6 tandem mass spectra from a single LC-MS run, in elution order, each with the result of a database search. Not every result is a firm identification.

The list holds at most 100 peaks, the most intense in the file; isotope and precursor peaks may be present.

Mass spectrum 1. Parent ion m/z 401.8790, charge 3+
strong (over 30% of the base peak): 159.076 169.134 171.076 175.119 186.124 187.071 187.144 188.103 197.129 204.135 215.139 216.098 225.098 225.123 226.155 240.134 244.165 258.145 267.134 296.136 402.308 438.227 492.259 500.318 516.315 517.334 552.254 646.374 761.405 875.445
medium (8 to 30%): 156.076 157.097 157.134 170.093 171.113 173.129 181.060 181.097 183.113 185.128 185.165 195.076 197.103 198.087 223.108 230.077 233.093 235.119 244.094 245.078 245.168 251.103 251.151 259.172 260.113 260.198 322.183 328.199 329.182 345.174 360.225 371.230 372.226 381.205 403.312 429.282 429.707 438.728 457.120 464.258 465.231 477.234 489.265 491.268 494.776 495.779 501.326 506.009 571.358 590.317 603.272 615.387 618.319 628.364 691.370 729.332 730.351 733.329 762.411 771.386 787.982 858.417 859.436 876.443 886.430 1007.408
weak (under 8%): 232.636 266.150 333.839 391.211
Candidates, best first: not identified

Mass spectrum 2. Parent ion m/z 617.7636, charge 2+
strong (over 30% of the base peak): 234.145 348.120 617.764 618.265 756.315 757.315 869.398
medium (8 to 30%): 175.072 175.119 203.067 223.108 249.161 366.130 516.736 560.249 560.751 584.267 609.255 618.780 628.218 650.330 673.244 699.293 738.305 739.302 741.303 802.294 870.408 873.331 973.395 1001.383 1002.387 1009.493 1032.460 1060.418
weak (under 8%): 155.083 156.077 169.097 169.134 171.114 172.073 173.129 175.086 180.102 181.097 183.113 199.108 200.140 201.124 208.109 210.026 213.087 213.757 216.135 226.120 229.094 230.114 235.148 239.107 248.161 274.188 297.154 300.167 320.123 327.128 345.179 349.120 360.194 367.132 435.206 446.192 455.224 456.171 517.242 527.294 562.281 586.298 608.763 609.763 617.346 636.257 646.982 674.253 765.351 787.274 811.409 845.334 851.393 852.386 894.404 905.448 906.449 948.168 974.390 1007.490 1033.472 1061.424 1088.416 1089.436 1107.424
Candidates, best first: {"DSYIGDEAQSK with a sodium ion in place of a proton (+21.982 Da) (unlocalised)": "90%"}
Matched peaks:
ion	m/z
y(7)	756.32
parent^2	617.76
parent^2 13C	618.27
y(8)	869.40
b(3)-H2O	348.12
y(2)	234.15
y(7) 13C	757.32
y(8) 13C	870.41
b(9)	1001.38
b(2)	203.07
a(2)	175.07
y(9)	1032.46
b(6)	673.24
b(3)	366.13
y(7)-H2O	738.31
y(10)^2	560.25
a(9)	973.40
b(9) 13C	1002.39
a(10)	1060.42
y(9)^2	516.74
b(7)	802.29
y(6)	699.29
parent-NH3^2	609.26
y(10)^2 13C	560.75
b(8)	873.33
y(8)-H2O	851.39
y(2)-H2O	216.14
y(9) 13C	1033.47
b(10)	1088.42
a(8)	845.33
parent-H2O^2	608.76
b(6) 13C	674.25
a(9) 13C	974.39
y(9)^2 13C	517.24
a(10) 13C	1061.42
y(3)-NH3	345.18
y(5)	562.28
int(IG)	171.11
b(3) 13C	367.13
b(3)-H2O 13C	349.12
y(8)^2	435.21
y(2) 13C	235.15

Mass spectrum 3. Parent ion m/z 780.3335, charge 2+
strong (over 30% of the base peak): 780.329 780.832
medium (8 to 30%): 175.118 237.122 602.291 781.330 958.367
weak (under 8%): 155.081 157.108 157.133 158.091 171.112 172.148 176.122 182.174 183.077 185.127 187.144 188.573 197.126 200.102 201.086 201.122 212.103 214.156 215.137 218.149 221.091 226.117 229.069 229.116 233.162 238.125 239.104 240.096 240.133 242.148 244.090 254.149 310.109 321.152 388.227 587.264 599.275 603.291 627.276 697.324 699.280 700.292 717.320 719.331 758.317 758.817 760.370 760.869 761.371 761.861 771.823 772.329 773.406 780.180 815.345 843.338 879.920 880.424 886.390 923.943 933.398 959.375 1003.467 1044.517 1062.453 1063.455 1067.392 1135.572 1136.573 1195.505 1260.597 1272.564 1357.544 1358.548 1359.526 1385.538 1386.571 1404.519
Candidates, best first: {"ALYQESEDTYYR with a sodium ion in place of a proton (+21.982 Da) (unlocalised)": "25%", "something unlisted": "75%"}
Matched peaks:
ion	m/z
parent^2 13C	780.83
parent^2	780.33
parent^2 13C2	781.33
y(4)	602.29
y(1)	175.12
b(8)	958.37
y(10)-H2O 13C	1358.55
b(8) 13C	959.38
y(4) 13C	603.29
y(10)-H2O	1357.54
parent-NH3^2	771.82
a(2)	157.13
b(2)	185.13
y(7)	933.40
b(11)	1385.54
y(2)-NH3	321.15
y(1)-NH3	158.09
b(7)	843.34
b(5)	627.28
y(5)	717.32
a(5)	599.28
parent-NH3^2 13C	772.33
y(8)-NH3	1067.39
y(1) 13C	176.12
y(1)-H2O	157.11

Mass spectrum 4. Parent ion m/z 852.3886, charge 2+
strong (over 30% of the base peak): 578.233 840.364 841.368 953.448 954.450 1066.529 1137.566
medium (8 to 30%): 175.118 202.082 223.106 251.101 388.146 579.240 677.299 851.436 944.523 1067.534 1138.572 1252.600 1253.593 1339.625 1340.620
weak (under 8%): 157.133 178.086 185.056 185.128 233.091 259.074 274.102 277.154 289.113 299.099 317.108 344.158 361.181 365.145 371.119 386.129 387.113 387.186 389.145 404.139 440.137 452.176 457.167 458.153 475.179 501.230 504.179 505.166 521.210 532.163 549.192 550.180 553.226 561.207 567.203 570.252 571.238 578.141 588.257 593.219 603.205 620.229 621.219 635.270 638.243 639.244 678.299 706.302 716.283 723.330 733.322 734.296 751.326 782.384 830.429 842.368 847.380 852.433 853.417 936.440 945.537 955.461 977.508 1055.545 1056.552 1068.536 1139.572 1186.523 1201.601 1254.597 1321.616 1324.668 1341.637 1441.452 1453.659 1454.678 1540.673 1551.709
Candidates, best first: unidentified

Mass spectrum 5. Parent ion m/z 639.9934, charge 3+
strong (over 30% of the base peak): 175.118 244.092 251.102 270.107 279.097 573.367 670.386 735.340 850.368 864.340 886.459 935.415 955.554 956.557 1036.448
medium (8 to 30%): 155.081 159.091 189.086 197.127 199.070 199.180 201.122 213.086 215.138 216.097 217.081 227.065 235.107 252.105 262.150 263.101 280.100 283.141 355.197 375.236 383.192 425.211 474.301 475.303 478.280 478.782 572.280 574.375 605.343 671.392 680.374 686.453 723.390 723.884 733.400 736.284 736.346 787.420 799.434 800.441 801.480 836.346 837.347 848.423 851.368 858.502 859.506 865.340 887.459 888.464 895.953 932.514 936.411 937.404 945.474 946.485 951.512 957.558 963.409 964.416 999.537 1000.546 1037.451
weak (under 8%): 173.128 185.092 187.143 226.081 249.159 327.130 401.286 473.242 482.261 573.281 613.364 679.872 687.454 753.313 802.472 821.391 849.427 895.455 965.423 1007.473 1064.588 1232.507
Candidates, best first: no reliable match

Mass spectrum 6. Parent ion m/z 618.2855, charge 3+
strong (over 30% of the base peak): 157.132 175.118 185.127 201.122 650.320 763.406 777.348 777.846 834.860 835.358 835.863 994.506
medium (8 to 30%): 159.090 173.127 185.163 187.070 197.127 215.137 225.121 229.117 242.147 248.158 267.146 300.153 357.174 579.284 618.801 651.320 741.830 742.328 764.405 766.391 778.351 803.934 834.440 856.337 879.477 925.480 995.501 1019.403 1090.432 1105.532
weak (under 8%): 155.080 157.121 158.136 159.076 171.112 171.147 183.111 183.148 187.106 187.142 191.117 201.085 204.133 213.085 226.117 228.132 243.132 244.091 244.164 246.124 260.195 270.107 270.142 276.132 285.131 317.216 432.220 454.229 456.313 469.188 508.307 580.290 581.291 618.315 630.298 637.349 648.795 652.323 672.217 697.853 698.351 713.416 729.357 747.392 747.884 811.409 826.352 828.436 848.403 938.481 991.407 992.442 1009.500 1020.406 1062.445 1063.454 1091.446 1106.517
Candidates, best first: {"AIDAGEYNYAIAFQER and a sodium ion in place of a proton (+21.982 Da), position not fixed by the fragments": "90%"}
Matched peaks:
ion	m/z
y(14)^2	834.86
a(2)	157.13
y(14)^2 13C	835.36
y(5)	650.32
y(13)^2	777.35
y(14)^2 13C2	835.86
y(1)	175.12
y(13)^2 13C	777.85
b(2)	185.13
int(ID-CO)	201.12
y(6)	763.41
y(4)	579.28
b(8)	856.34
b(10)	1090.43
y(6) 13C	764.41
y(13)^2 13C2	778.35
b(9)	1019.40
b(3)	300.15
y(5) 13C	651.32
int(ID)	229.12
y(12)^2	741.83
int(IDAG)	357.17
y(7)	834.44
int(DA)	187.07
a(10)	1062.45
a(10) 13C	1063.45
a(9)	991.41
int(DAG)	244.09
y(5) 13C2	652.32
y(4) 13C	580.29
y(14)-NH3^2	826.35
y(3)	432.22
b(9) 13C	1020.41
a(2) 13C	158.14
y(4) 13C2	581.29
int(DA-CO)	159.08
int(FQ)	276.13

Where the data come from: The peptides result from digestion with trypsin. The instrument was Q Exactive, and the fragmentation method was HCD.